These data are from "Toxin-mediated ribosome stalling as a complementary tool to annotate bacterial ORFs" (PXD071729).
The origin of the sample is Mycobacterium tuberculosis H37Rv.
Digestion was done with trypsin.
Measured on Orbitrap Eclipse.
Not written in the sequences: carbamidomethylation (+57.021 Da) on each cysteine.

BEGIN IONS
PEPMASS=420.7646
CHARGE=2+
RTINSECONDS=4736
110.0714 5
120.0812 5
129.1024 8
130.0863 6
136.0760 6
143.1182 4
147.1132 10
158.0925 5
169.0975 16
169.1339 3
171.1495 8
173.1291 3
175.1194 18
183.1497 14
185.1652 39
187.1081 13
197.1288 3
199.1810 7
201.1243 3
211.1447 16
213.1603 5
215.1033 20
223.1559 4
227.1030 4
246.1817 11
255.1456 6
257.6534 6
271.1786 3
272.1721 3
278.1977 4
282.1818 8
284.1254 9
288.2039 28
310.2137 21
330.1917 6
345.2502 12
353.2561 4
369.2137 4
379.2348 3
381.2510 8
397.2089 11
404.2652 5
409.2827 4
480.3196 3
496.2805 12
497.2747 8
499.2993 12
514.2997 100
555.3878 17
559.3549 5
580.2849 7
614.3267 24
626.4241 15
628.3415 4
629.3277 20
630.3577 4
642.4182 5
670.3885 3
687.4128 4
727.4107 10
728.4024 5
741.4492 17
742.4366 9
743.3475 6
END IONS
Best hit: VDAPIVVK
How sure: firm, 99%
Modified residues: none | Theoretical neutral mass: 839.5117 Da | Precursor error: +3.6 ppm | Explained intensity: 31% | Bonds covered: 6 of 7 | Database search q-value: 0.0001 | Protein's organism: Mycobacterium tuberculosis | Precursor neutral mass: 839.515 Da
Fragment assignments: {"129.1024": "y1-H2O", "130.0863": "y1-NH3", "147.1132": "y1", "187.1081": "a2", "215.1033": "b2", "246.1817": "y2", "278.1977": "y5²⁺", "282.1818": "API internal", "284.1254": "DAP internal", "310.2137": "PIV internal", "345.2502": "y3", "381.2510": "APIV internal", "397.2089": "DAPI internal", "409.2827": "PIVV internal", "496.2805": "b5", "555.3878": "y5", "626.4241": "y6", "741.4492": "y7"}